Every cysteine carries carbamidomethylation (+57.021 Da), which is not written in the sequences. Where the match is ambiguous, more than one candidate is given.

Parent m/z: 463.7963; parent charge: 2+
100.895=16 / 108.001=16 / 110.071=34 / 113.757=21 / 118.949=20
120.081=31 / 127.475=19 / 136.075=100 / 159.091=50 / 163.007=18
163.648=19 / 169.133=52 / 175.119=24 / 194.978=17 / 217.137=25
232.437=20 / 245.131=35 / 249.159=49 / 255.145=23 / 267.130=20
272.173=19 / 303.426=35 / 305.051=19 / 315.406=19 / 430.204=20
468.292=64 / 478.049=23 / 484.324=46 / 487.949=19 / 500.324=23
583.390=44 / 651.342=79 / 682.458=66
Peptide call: LMVVLVPR
Confidence in the match: very strong, 99%
Competing matches: none in contention
Chemical formula: C43H79N11O9S; Error: -0.3 ppm; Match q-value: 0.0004; Observed mass: 925.578 Da
Assigned peaks: 175.119 (y1), 217.137 (a2), 245.131 (b2), 255.145 (y2-NH3), 272.173 (y2), 484.324 (y4), 583.390 (y5), 682.458 (y6)

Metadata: Protein cleavage by trypsin. The peptides were measured on Q Exactive HF-X.